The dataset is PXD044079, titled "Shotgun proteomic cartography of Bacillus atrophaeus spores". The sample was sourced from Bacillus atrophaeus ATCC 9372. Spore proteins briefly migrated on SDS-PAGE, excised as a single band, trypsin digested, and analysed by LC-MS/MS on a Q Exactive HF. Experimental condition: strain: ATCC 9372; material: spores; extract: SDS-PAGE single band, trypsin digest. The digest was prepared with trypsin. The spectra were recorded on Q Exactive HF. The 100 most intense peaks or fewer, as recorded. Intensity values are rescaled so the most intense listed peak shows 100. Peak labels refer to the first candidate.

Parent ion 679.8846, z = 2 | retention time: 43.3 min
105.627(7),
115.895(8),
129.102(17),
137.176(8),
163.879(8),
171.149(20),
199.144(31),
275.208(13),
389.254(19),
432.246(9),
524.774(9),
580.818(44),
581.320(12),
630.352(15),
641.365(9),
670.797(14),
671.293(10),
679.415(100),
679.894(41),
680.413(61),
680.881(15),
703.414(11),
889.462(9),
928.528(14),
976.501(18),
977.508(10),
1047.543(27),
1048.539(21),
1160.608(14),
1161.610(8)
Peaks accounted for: 580.818 (y11²⁺), 199.144 (b2), 1047.543 (y10), 1048.539 (y10 iso1), 171.149 (a2), 389.254 (y3), 976.501 (y9), 630.352 (y12²⁺), 1160.608 (y11), 581.320 (y11²⁺ iso1), 703.414 (y6), 977.508 (y9 iso1), 889.462 (y8), 1161.610 (y11 iso1)
Putative peptide: VVIASGEKADLTR, near certain
Modifications: none | Chemical formula: C58H103N17O20 | Calculated mass: 1357.7565 Da | Precursor error: -1.4 ppm | Source protein: Glycosyltransferase (BATR1942_00380, A0ABM5LTE0) | Species: Bacillus atrophaeus | Precursor neutral mass: 1357.755 Da